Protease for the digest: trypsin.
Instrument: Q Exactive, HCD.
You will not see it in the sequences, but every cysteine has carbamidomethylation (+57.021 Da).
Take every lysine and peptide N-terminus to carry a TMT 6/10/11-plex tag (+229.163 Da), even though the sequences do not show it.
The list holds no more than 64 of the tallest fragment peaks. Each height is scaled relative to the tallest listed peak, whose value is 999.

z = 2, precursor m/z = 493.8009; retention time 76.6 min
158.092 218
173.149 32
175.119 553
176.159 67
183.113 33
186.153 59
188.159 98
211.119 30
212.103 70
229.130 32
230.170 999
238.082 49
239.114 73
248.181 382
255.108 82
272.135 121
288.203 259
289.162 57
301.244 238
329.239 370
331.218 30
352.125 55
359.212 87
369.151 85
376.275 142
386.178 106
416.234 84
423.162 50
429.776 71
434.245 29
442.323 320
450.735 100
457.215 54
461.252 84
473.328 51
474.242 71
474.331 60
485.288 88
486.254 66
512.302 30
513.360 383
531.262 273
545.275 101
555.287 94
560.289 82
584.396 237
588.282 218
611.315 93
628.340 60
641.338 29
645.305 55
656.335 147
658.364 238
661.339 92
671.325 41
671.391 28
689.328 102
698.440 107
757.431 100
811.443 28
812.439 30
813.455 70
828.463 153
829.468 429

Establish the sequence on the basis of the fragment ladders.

The precursor at m/z 493.8009 with charge 2+ has a neutral mass of 985.587 Da.

Reading from the C-terminal end, the y series starts at water plus a proton (19.018):
y1 175.119: +156.101 = R
y2 289.162: +114.043 = N
y4 474.242: +185.080 = a gap that may be A + N, or G + Q (this step gives no order)
y5 545.275: +71.033 = A
y6 658.364: +113.089 = L/I
Remainder from the last y ion to MH+: 328.23 = V with the terminal +229.16

b-ion series, N-terminus onward, starting at 1.007 (a proton):
b1 329.239: +328.232 = V with the terminal +229.16
b2 442.323: +113.084 = L/I
b3 513.360: +71.037 = A
b4 584.396: +71.036 = A
b5 698.440: +114.044 = N
Remaining mass between the last b ion and MH+ - H2O: 270.14 = a gap that may be N + R (this step gives no order)

So the match is VIAANNR, and its mass works out to 985.587 Da. The ladders do not distinguish L from I.

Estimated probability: 0.99
Peak identities: 175.119 -> y1 | 289.162 -> y2 | 474.242 -> y4 | 545.275 -> y5 | 658.364 -> y6 | 329.239 -> b1 | 442.323 -> b2 | 513.360 -> b3 | 584.396 -> b4 | 698.440 -> b5 | 158.092 -> y1-NH3 | 272.135 -> y2-NH3 | 386.178 -> y3-NH3 | 457.215 -> y4-NH3 | 641.338 -> y6-NH3 | 301.244 -> a1 | 485.288 -> precursor-NH3^2 | 230.170 -> intact tag